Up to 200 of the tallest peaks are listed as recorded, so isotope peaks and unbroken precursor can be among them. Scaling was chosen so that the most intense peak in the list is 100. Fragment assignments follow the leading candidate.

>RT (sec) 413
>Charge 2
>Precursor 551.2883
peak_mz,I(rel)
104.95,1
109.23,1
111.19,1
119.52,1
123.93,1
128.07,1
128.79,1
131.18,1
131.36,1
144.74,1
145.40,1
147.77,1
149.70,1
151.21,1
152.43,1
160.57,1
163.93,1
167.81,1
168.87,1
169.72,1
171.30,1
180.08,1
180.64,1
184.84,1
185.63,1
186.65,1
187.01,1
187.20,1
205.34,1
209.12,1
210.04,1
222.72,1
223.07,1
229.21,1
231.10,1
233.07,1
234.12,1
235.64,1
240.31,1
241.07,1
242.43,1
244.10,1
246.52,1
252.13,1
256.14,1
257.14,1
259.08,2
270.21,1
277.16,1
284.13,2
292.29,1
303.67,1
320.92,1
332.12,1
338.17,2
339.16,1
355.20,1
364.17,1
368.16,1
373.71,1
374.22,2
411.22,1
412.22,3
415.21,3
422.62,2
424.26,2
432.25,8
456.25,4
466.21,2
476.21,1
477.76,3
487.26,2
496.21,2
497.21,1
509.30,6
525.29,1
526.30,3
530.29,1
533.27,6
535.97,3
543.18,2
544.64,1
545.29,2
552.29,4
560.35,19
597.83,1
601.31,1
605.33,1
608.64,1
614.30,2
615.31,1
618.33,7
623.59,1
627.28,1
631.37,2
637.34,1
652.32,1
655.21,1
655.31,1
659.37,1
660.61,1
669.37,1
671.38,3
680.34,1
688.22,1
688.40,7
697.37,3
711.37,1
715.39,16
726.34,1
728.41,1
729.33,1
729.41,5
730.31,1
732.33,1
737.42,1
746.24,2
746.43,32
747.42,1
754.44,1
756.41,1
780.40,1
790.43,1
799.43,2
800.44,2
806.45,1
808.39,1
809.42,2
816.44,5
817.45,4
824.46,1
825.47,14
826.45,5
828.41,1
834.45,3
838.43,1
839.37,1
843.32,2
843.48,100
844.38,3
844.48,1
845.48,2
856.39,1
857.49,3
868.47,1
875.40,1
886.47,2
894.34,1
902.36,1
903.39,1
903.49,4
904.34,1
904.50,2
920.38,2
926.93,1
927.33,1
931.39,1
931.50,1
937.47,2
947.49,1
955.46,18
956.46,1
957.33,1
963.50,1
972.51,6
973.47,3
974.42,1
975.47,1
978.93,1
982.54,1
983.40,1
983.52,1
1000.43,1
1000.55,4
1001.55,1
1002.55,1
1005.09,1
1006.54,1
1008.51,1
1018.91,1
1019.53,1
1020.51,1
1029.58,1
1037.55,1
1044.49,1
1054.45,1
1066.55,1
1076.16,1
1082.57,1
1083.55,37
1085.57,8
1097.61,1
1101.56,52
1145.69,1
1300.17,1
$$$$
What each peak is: 560.35 y4+, 746.43 y5+, 843.48 y6+, 955.46 b7+, 728.41 y5-H2O+, 825.47 y6-H2O+, 826.45 y6-NH3+, 477.76 y7-H2O++, 231.10 a2+, 1101.56 prec+, 844.48 y6+ isotope, 956.46 b7+ isotope
Assignment: EEPWKREK
Confidence in the match: confident, 99%
Elemental formula: C49H76N14O15 | Precursor error: +0.5 ppm | Backbone bonds with an ion: 4 of 7 | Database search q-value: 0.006 | From protein: Excitatory amino acid transporter 2 (Slc1a2, P43006) | Position in protein: 565-572 | Protein's organism: Mus musculus | Measured neutral mass: 1100.562 Da

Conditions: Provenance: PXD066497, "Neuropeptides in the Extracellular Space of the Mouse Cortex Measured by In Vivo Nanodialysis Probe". The specimen is from Mus musculus. The peptides under study were measured in the absence of a protease digestion step. What were the spectra measured on? timsTOF Pro.